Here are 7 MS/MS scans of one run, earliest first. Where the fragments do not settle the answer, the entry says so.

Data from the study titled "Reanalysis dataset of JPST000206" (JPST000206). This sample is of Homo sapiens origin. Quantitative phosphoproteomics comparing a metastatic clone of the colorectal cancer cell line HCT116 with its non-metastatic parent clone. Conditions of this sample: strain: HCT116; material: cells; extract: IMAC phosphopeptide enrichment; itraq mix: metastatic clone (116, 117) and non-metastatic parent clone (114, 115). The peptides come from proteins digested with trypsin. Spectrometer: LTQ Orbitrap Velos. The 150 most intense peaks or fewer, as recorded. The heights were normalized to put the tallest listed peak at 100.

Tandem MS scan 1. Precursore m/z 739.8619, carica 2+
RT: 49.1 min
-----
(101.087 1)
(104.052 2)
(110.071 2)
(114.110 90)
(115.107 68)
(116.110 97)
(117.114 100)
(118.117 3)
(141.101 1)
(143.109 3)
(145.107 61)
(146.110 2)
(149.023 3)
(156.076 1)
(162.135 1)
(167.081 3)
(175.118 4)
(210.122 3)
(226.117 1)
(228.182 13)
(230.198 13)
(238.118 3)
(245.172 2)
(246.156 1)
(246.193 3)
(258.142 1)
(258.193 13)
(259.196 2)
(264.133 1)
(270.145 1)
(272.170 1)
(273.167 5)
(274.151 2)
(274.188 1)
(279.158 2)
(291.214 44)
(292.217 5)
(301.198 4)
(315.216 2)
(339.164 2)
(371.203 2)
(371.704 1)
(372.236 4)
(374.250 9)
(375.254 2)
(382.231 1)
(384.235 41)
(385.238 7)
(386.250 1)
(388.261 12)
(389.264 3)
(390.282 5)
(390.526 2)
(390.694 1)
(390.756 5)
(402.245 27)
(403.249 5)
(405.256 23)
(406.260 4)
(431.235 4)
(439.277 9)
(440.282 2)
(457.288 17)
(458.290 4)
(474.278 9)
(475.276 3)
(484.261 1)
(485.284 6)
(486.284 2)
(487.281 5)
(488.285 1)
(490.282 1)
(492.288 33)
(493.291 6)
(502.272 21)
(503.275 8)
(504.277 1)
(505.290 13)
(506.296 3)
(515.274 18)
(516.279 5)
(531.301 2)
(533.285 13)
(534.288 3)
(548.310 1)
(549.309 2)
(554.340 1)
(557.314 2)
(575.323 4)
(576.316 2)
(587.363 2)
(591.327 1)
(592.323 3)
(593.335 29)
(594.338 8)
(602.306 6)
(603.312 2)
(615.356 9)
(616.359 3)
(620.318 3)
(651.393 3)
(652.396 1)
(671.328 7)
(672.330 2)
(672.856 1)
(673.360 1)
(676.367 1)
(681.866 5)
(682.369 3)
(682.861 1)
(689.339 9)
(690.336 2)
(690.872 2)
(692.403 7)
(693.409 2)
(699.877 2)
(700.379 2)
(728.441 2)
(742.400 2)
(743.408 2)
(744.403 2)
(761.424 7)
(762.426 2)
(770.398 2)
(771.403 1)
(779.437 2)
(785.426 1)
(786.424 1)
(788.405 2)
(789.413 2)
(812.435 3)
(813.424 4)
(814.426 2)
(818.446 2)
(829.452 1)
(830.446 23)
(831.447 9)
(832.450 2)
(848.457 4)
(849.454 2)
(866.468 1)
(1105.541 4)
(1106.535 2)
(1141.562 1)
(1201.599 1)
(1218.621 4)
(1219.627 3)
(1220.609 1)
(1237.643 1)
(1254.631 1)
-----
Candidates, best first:
1. [iTRAQ4plex]-IGSMSS[Phospho]VTSNK[iTRAQ4plex] 90%
2. [iTRAQ4plex]-IGSMS[Phospho]SVTSNK[iTRAQ4plex] 5%
Modifications: an iTRAQ 4-plex tag on the N-terminus, phosphorylation on S6 and an iTRAQ 4-plex tag on K11; Share of listed intensity explained: 72%; Protein: Protein ITPRID2 (ITPRID2, P28290); Measured neutral mass: 1477.709 Da
Peak annotations (best match):
104.052 → imm M
114.110 → reporter
115.107 → reporter
116.110 → reporter
117.114 → reporter
118.117 → reporter isotope
145.107 → cleaved tag
146.110 → cleaved tag isotope
230.198 → a1
258.193 → b1
259.196 → b1 isotope
274.188 → y1-NH3
291.214 → y1
292.217 → y1 isotope
315.216 → b2
374.250 → a3
375.254 → a3 isotope
384.235 → b3-H2O
385.238 → b3-H2O isotope
402.245 → b3
403.249 → b3 isotope
405.256 → y2
406.260 → y2 isotope
474.278 → y3-H2O
475.276 → y3-H2O isotope
492.288 → y3
493.291 → y3 isotope
505.290 → a4
506.296 → a4 isotope
515.274 → b4-H2O
516.279 → b4-H2O isotope
533.285 → b4
534.288 → b4 isotope
575.323 → y4-H2O
592.323 → a5
593.335 → y4
594.338 → y4 isotope
602.306 → b5-H2O
603.312 → b5-H2O isotope
620.318 → b5
689.339 → b6-H3PO4
690.336 → b6-H3PO4 isotope
690.872 → precursor-H3PO4++
692.403 → y5
693.409 → y5 isotope
761.424 → y6-H3PO4
762.426 → y6-H3PO4 isotope
788.405 → b7-H3PO4
789.413 → b7-H3PO4 isotope
848.457 → y7-H3PO4
849.454 → y7-H3PO4 isotope

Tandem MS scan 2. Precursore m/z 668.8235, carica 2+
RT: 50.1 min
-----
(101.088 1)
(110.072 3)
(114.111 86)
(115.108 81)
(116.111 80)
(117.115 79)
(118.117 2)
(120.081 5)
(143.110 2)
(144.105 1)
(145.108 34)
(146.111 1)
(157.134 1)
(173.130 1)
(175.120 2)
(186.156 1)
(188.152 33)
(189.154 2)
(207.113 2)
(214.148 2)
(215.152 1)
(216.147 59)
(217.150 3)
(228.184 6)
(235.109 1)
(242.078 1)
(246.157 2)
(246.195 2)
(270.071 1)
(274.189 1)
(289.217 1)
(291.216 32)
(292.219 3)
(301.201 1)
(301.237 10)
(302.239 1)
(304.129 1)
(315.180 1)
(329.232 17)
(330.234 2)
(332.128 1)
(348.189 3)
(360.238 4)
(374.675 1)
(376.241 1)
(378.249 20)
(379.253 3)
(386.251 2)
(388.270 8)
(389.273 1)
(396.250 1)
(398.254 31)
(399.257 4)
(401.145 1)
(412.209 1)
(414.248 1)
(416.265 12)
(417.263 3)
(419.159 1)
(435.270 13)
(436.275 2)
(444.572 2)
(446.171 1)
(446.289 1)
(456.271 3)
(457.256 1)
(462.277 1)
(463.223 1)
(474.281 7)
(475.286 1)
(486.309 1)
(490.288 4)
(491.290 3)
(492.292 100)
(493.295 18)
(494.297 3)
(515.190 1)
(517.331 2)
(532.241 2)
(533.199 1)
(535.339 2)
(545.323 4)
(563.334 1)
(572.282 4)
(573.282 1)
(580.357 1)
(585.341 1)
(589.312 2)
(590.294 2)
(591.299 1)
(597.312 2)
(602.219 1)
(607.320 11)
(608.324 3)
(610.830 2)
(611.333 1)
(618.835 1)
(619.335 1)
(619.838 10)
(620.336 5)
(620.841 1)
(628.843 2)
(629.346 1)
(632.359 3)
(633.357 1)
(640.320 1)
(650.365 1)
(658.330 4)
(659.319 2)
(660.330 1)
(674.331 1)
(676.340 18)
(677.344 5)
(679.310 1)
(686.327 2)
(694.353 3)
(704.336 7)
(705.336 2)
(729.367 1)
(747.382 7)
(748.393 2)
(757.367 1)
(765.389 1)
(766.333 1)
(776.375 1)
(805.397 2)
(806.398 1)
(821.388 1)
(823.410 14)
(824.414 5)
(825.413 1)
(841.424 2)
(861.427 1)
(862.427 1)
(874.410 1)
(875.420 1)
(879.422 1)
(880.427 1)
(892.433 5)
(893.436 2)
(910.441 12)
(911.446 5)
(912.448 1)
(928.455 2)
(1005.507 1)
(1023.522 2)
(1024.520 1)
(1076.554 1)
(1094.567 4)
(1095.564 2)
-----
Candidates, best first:
1. [iTRAQ4plex]-ALSFS[Phospho]DGGSK[iTRAQ4plex] 85%
2. [iTRAQ4plex]-ALS[Phospho]FSDGGSK[iTRAQ4plex] 15%
Modifications: an iTRAQ 4-plex tag on the N-terminus, phosphorylation on S5 and an iTRAQ 4-plex tag on K10; Share of listed intensity explained: 87%; Protein: Leucine zipper putative tumor suppressor 1 (LZTS1, Q9Y250); Measured neutral mass: 1335.632 Da
Peak annotations (best match):
114.111 → reporter
115.108 → reporter
116.111 → reporter
117.115 → reporter
118.117 → reporter isotope
120.081 → imm F
145.108 → cleaved tag
146.111 → cleaved tag isotope
188.152 → a1
189.154 → a1 isotope
207.113 → int(SF-CO)
216.147 → b1
217.150 → b1 isotope
235.109 → int(SF)
274.189 → y1-NH3
291.216 → y1
292.219 → y1 isotope
301.237 → a2
302.239 → a2 isotope
329.232 → b2
330.234 → b2 isotope
348.189 → int(LSF)
360.238 → y2-H2O
378.249 → y2
379.253 → y2 isotope
388.270 → a3
389.273 → a3 isotope
398.254 → b3-H2O
399.257 → b3-H2O isotope
412.209 → y7-H3PO4++
416.265 → b3
417.263 → y3-H2O
435.270 → y3
436.275 → y3 isotope
474.281 → y4-H2O
475.286 → y4-H2O isotope
492.292 → y4
493.295 → y4 isotope
494.297 → y4 2nd isotope
515.190 → int(LSFS[Phospho])
535.339 → a4
545.323 → b4-H2O
563.334 → b4
589.312 → y5-H2O
590.294 → y5-NH3
591.299 → y5-NH3 isotope
607.320 → y5
608.324 → y5 isotope
619.838 → precursor-H3PO4++
620.336 → precursor-H3PO4++ isotope
620.841 → precursor-H3PO4++ 2nd isotope
632.359 → b5-H3PO4
633.357 → b5-H3PO4 isotope
676.340 → y6-H3PO4
677.344 → y6-H3PO4 isotope
747.382 → b6-H3PO4
748.393 → b6-H3PO4 isotope
823.410 → y7-H3PO4
824.414 → y7-H3PO4 isotope
825.413 → y7-H3PO4 2nd isotope
861.427 → b8-H3PO4
862.427 → b8-H3PO4 isotope
910.441 → y8-H3PO4
911.446 → y8-H3PO4 isotope
912.448 → y8-H3PO4 2nd isotope
1023.522 → y9-H3PO4
1024.520 → y9-H3PO4 isotope

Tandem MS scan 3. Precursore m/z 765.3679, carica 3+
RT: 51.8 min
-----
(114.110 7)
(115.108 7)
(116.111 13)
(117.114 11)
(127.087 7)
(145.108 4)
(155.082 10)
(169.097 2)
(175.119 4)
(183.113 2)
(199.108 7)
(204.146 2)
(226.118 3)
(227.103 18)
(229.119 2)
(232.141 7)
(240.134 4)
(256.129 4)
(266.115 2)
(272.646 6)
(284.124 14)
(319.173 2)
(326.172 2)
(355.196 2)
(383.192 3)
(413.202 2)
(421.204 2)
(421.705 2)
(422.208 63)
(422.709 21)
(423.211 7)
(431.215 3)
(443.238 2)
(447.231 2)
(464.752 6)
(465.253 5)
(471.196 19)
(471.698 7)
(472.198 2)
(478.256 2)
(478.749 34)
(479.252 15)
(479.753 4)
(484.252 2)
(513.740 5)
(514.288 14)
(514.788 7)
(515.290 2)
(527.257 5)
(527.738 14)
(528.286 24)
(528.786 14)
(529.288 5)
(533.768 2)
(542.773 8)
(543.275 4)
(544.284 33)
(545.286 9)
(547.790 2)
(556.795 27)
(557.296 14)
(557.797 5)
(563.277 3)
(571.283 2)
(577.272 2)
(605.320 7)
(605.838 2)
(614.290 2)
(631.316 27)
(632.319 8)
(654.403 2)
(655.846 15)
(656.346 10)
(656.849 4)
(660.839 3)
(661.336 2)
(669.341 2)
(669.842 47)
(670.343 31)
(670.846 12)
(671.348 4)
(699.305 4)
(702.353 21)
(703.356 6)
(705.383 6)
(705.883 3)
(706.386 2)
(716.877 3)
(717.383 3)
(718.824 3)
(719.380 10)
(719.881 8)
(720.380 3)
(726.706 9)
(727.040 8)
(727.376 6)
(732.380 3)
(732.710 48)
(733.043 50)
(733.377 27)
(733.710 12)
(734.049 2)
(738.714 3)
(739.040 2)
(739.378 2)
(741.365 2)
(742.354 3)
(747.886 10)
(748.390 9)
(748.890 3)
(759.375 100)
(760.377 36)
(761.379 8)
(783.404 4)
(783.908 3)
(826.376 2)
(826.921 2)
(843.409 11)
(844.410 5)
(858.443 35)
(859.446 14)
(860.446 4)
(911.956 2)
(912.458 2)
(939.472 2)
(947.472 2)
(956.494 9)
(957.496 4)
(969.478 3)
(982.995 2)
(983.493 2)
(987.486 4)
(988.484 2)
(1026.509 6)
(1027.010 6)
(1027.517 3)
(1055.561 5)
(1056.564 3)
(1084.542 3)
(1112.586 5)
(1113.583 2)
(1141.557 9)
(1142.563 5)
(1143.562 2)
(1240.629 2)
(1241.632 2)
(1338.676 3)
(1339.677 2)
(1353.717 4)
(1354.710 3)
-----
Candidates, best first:
1. [iTRAQ4plex]-SAAS[Phospho]REDLVGPEVGASPQSGR 95%
2. [iTRAQ4plex]-S[Phospho]AASREDLVGPEVGASPQSGR 5%
Modifications: an iTRAQ 4-plex tag on the N-terminus and phosphorylation on S4; Share of listed intensity explained: 86%; Protein: Ras-specific guanine nucleotide-releasing factor RalGPS2 (RALGPS2, Q86X27); Measured neutral mass: 2293.082 Da
Peak annotations (best match):
114.110 → reporter
115.108 → reporter
116.111 → reporter
117.114 → reporter
127.087 → int(GP-CO)
145.108 → cleaved tag
155.082 → int(GP)
175.119 → y1
199.108 → int(PE-CO)
204.146 → a1
226.118 → int(PQ)
227.103 → int(PE)
229.119 → int(DL)
232.141 → b1
256.129 → int(ASP)
266.115 → int(GPE-H2O)
272.646 → y5++
284.124 → int(GPE)
319.173 → y3
326.172 → int(PEV)
383.192 → int(VGPE)
422.208 → b7-H3PO4++
422.709 → b7-H3PO4++ isotope
423.211 → b7-H3PO4++ 2nd isotope
443.238 → b4-H3PO4
447.231 → y4
471.196 → b7++
471.698 → b7++ isotope
472.198 → b7++ 2nd isotope
478.749 → b8-H3PO4++
479.252 → b8-H3PO4++ isotope
479.753 → b8-H3PO4++ 2nd isotope
527.257 → y5-NH3
527.738 → b8++
528.286 → b9-H3PO4++
528.786 → b9-H3PO4++ isotope
529.288 → b9-H3PO4++ 2nd isotope
533.768 → y11-H2O++
542.773 → y11++
543.275 → y11++ isotope
544.284 → y5
545.286 → y5 isotope
556.795 → b10-H3PO4++
557.296 → b10-H3PO4++ isotope
557.797 → b10-H3PO4++ 2nd isotope
571.283 → y12++
577.272 → b9++
605.320 → b11-H3PO4++
614.290 → y6-NH3
631.316 → y6
632.319 → y6 isotope
669.842 → b12-H3PO4++
670.343 → b12-H3PO4++ isotope
670.846 → b12-H3PO4++ 2nd isotope
671.348 → b12-H3PO4++ 3rd isotope
702.353 → y7
703.356 → y7 isotope
718.824 → b12++
719.380 → b13-H3PO4++
719.881 → b13-H3PO4++ isotope
720.380 → b13-H3PO4++ 2nd isotope
732.710 → precursor-H3PO4+++
733.043 → precursor-H3PO4+++ isotope
733.377 → precursor-H3PO4+++ 2nd isotope
733.710 → precursor-H3PO4+++ 3rd isotope
741.365 → y8-H2O
742.354 → y8-NH3
747.886 → b14-H3PO4++
748.390 → b14-H3PO4++ isotope
748.890 → b14-H3PO4++ 2nd isotope
759.375 → y8
760.377 → y8 isotope
761.379 → y8 2nd isotope
783.404 → b15-H3PO4++
783.908 → b15-H3PO4++ isotope
826.921 → b16-H3PO4++
843.409 → b7-H3PO4
844.410 → b7-H3PO4 isotope
858.443 → y9
859.446 → y9 isotope
860.446 → y9 2nd isotope
911.956 → y18-H3PO4++
912.458 → y18-H3PO4++ isotope
939.472 → b18-H3PO4++
947.472 → y19-H3PO4++
956.494 → b8-H3PO4
957.496 → b8-H3PO4 isotope
969.478 → y10-H2O
982.995 → b19-H3PO4++
983.493 → b19-H3PO4++ isotope
987.486 → y10
988.484 → y10 isotope
1055.561 → b9-H3PO4
1056.564 → b9-H3PO4 isotope
1084.542 → y11
1112.586 → b10-H3PO4
1113.583 → b10-H3PO4 isotope
1141.557 → y12
1142.563 → y12 isotope
1143.562 → y12 2nd isotope
1240.629 → y13
1241.632 → y13 isotope
1338.676 → b12-H3PO4
1339.677 → b12-H3PO4 isotope
1353.717 → y14
1354.710 → y14 isotope

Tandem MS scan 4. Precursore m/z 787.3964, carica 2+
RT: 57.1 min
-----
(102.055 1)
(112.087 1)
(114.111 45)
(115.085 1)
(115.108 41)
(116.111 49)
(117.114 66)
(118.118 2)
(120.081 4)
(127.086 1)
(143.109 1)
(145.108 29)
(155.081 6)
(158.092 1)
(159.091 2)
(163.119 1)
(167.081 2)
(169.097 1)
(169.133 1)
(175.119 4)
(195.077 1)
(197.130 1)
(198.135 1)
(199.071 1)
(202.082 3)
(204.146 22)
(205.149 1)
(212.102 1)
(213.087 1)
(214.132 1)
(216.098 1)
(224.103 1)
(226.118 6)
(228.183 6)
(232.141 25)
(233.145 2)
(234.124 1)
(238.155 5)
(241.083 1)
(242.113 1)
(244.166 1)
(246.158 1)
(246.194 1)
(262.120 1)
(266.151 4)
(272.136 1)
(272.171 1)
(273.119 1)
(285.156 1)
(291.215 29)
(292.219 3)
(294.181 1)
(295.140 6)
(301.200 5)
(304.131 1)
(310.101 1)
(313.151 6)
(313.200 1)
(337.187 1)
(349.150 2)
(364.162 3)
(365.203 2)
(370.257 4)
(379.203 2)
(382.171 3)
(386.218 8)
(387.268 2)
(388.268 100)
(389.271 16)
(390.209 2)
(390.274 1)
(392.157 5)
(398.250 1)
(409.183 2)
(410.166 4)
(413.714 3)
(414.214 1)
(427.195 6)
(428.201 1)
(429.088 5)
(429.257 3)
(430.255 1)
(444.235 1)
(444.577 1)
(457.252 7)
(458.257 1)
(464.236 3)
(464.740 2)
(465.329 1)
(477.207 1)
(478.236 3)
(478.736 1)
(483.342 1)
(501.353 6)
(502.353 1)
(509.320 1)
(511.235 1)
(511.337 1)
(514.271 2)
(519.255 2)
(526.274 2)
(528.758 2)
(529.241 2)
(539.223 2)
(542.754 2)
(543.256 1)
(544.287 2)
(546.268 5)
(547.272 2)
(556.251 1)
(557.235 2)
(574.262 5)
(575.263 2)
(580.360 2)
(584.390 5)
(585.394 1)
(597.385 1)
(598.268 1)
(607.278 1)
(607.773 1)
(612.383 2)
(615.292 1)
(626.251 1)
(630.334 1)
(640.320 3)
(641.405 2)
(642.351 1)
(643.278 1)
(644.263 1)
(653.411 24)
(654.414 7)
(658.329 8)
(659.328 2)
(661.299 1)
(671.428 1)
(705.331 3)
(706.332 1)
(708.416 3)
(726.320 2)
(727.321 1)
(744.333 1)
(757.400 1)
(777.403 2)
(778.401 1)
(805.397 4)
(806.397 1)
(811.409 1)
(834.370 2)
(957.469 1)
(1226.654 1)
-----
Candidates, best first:
1. [iTRAQ4plex]-SPGASNFST[Phospho]LPK[iTRAQ4plex] 90%
2. [iTRAQ4plex]-SPGASNFS[Phospho]TLPK[iTRAQ4plex] 10%
Modifications: an iTRAQ 4-plex tag on the N-terminus, phosphorylation on T9 and an iTRAQ 4-plex tag on K12; Share of listed intensity explained: 74%; Protein: Ubiquitin carboxyl-terminal hydrolase 15 (USP15, Q9Y4E8); Measured neutral mass: 1572.778 Da
Peak annotations (best match):
114.111 → reporter
115.108 → reporter
116.111 → reporter
117.114 → reporter
118.118 → reporter isotope
120.081 → imm F
127.086 → int(PG-CO)
145.108 → cleaved tag
155.081 → int(PG)
202.082 → int(SN)
204.146 → a1
205.149 → a1 isotope
216.098 → int(GAS)
226.118 → int(PGA)
232.141 → b1
233.145 → b1 isotope
234.124 → int(NF-CO)
262.120 → int(NF)
273.119 → int(ASN)
291.215 → y1
292.219 → y1 isotope
301.200 → a2
313.151 → int(PGAS)
349.150 → int(SNF)
370.257 → y2-H2O
386.218 → b3
388.268 → y2
389.271 → y2 isotope
390.274 → y2 2nd isotope
392.157 → int(T[Phospho]LP)
427.195 → int(PGASN)
428.201 → int(PGASN) isotope
429.257 → a4
430.255 → a4 isotope
457.252 → b4
458.257 → b4 isotope
483.342 → y3-H2O
501.353 → y3
502.353 → y3 isotope
526.274 → b5-H2O
544.287 → b5
574.262 → int(PGASNF)
575.263 → int(PGASNF) isotope
584.390 → y4-H3PO4
585.394 → y4-H3PO4 isotope
630.334 → a6
640.320 → b6-H2O
658.329 → b6
659.328 → b6 isotope
671.428 → y5-H3PO4
777.403 → a7
778.401 → a7 isotope
805.397 → b7
806.397 → b7 isotope

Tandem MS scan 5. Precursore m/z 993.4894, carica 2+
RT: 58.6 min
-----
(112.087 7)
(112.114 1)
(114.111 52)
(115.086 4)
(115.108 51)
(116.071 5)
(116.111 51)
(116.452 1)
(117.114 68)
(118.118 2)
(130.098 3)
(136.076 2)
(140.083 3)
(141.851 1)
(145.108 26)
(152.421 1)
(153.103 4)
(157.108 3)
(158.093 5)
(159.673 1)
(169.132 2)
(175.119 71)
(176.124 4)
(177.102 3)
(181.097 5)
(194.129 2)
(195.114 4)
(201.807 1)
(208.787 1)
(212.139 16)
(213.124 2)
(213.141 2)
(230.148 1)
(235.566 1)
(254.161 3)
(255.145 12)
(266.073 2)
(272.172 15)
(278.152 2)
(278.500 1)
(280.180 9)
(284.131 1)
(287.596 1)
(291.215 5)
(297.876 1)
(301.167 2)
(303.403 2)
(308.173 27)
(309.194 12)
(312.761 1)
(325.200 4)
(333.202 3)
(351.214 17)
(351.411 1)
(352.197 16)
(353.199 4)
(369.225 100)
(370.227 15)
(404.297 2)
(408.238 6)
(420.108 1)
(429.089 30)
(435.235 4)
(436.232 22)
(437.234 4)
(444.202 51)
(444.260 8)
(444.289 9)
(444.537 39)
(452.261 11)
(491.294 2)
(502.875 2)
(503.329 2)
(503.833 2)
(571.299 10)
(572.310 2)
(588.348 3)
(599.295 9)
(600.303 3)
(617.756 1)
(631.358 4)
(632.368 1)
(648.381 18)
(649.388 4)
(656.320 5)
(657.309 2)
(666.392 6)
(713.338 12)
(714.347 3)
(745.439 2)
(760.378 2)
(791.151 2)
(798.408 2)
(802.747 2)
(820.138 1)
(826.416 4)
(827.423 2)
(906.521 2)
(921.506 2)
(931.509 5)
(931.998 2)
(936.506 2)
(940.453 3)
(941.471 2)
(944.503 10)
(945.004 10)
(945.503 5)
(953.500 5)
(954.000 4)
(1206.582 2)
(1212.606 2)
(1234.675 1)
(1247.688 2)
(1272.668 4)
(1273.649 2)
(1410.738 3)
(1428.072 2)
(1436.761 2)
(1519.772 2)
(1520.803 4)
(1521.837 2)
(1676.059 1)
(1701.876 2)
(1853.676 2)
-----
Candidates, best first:
1. [iTRAQ4plex]-YQYGGLNSGRPVT[Phospho]PPR 98%
Modifications: an iTRAQ 4-plex tag on the N-terminus and phosphorylation on T13; Share of listed intensity explained: 68%; Protein: Serine/threonine-protein phosphatase PP1-beta catalytic subunit (PPP1CB, P62140); Measured neutral mass: 1984.964 Da
Peak annotations:
112.087 → imm R-NH3
114.111 → reporter
115.108 → reporter
116.111 → reporter
117.114 → reporter
118.118 → reporter isotope
136.076 → imm Y
145.108 → cleaved tag
157.108 → y1-H2O
158.093 → y1-NH3
175.119 → y1
176.124 → y1 isotope
195.114 → int(PP)
254.161 → y2-H2O
255.145 → y2-NH3
272.172 → y2
280.180 → a1
301.167 → int(SGR)
308.173 → b1
351.214 → y3-H2O
352.197 → y3-NH3
353.199 → y3-NH3 isotope
369.225 → y3
370.227 → y3 isotope
408.238 → a2
436.232 → b2
437.234 → b2 isotope
452.261 → y4-H3PO4
571.299 → a3
572.310 → a3 isotope
599.295 → b3
600.303 → b3 isotope
648.381 → y6-H3PO4
649.388 → y6-H3PO4 isotope
656.320 → b4
713.338 → b5
714.347 → b5 isotope
826.416 → b6
827.423 → b6 isotope
941.471 → y8-H2O
944.503 → precursor-H3PO4++
945.004 → precursor-H3PO4++ isotope
945.503 → precursor-H3PO4++ 2nd isotope
1273.649 → y11
1519.772 → b13-H3PO4

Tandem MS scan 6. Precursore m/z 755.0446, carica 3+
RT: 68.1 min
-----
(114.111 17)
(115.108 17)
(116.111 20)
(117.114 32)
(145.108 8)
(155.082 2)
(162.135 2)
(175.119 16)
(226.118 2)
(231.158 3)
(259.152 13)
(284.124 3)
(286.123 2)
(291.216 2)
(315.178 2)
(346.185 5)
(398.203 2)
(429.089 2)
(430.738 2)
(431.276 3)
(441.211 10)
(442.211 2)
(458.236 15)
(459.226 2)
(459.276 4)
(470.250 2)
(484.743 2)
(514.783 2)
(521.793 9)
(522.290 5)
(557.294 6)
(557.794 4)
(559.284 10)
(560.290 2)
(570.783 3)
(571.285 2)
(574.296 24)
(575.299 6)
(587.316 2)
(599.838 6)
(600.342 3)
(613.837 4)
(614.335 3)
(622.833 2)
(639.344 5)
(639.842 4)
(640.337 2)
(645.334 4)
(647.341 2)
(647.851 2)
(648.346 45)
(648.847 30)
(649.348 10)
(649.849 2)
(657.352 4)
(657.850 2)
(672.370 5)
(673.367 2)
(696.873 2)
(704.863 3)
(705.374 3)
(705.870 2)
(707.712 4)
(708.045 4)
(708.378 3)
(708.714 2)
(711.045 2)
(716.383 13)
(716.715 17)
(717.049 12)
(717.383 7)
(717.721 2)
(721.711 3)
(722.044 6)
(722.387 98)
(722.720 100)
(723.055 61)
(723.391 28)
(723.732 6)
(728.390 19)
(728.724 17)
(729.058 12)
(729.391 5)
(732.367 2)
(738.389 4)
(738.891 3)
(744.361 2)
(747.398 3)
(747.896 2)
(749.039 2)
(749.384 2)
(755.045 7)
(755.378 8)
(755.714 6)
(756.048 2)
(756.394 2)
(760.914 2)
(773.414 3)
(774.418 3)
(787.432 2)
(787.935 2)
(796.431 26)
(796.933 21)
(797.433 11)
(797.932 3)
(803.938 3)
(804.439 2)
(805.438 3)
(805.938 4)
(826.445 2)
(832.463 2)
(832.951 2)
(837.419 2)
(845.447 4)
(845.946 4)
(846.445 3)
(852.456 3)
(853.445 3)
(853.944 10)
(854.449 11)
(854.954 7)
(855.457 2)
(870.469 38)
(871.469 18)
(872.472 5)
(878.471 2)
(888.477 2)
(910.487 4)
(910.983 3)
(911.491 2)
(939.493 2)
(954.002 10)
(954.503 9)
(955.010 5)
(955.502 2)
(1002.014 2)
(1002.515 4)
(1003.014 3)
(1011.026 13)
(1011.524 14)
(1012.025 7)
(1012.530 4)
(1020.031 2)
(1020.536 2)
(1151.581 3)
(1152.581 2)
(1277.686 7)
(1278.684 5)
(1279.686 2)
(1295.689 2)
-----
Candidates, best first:
1. [iTRAQ4plex]-NSLDASRPAGLS[Phospho]PTLTPGER 99%
Modifications: an iTRAQ 4-plex tag on the N-terminus and phosphorylation on S12; Share of listed intensity explained: 75%; Protein: Transcription cofactor vestigial-like protein 4 (VGLL4, Q14135); Measured neutral mass: 2262.112 Da
Peak annotations:
114.111 → reporter
115.108 → reporter
116.111 → reporter
117.114 → reporter
145.108 → cleaved tag
155.082 → int(PG)
175.119 → y1
226.118 → int(PAG)
231.158 → a1
259.152 → b1
284.124 → int(PGE)
315.178 → int(ASR)
346.185 → b2
431.276 → a3
441.211 → y4-NH3
442.211 → y4-NH3 isotope
458.236 → y4
459.276 → b3
470.250 → y9-H3PO4++
557.294 → b10++
557.794 → b10++ isotope
559.284 → y5
560.290 → y5 isotope
574.296 → b4
575.299 → b4 isotope
613.837 → b11++
614.335 → b11++ isotope
639.344 → y13-H3PO4++
639.842 → y13-H3PO4++ isotope
640.337 → y13-H3PO4++ 2nd isotope
645.334 → b5
648.346 → b12-H3PO4++
648.847 → b12-H3PO4++ isotope
649.348 → b12-H3PO4++ 2nd isotope
649.849 → b12-H3PO4++ 3rd isotope
672.370 → y6
673.367 → y6 isotope
696.873 → b13-H3PO4++
722.387 → precursor-H3PO4+++
722.720 → precursor-H3PO4+++ isotope
723.055 → precursor-H3PO4+++ 2nd isotope
723.391 → precursor-H3PO4+++ 3rd isotope
732.367 → b6
747.398 → b14-H3PO4++
747.896 → b14-H3PO4++ isotope
749.039 → precursor-H2O+++
749.384 → precursor-H2O+++ isotope
755.045 → precursor+++
755.378 → precursor+++ isotope
755.714 → precursor+++ 2nd isotope
756.048 → precursor+++ 3rd isotope
760.914 → y15-H3PO4++
773.414 → y7
796.431 → y16-H3PO4++
796.933 → y16-H3PO4++ isotope
797.433 → y16-H3PO4++ 2nd isotope
797.932 → y16-H3PO4++ 3rd isotope
803.938 → b15-H3PO4++
804.439 → b15-H3PO4++ isotope
852.456 → y8-H2O
853.445 → y8-NH3
853.944 → y17-H3PO4++
854.449 → y17-H3PO4++ isotope
854.954 → y17-H3PO4++ 2nd isotope
855.457 → y17-H3PO4++ 3rd isotope
870.469 → y8
871.469 → y8 isotope
872.472 → y8 2nd isotope
888.477 → b7
910.487 → y18-H3PO4++
910.983 → y18-H3PO4++ isotope
911.491 → y18-H3PO4++ 2nd isotope
939.493 → y9-H3PO4
954.002 → y19-H3PO4++
954.503 → y19-H3PO4++ isotope
955.010 → y19-H3PO4++ 2nd isotope
955.502 → y19-H3PO4++ 3rd isotope
1277.686 → y13-H3PO4
1278.684 → y13-H3PO4 isotope
1279.686 → y13-H3PO4 2nd isotope
1295.689 → b12-H3PO4

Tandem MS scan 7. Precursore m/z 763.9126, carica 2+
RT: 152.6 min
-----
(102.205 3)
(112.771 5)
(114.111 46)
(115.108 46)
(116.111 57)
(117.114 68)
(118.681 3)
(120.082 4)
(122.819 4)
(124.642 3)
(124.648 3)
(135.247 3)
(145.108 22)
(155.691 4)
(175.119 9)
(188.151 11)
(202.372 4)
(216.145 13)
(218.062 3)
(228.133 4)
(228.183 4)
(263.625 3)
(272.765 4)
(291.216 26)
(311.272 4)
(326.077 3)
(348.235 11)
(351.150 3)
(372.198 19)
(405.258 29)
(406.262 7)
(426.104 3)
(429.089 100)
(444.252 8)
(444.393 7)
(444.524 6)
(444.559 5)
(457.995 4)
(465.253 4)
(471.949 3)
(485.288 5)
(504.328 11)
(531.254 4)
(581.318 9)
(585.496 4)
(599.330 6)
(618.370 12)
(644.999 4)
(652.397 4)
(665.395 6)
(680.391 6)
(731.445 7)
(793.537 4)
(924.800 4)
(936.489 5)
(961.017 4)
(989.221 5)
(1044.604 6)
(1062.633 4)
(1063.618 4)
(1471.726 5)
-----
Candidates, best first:
1. [iTRAQ4plex]-ASS[Phospho]LNVLNVGGK[iTRAQ4plex] 75%
2. [iTRAQ4plex]-AS[Phospho]SLNVLNVGGK[iTRAQ4plex] 20%
Measured neutral mass: 1525.811 Da
Peak annotations (best match):
114.111 → reporter
115.108 → reporter
116.111 → reporter
117.114 → reporter
145.108 → cleaved tag
188.151 → a1
216.145 → b1
291.216 → y1
348.235 → y2
372.198 → b3-H3PO4
405.258 → y3
406.262 → y3 isotope
485.288 → b4-H3PO4
504.328 → y4
599.330 → b5-H3PO4
618.370 → y5
731.445 → y6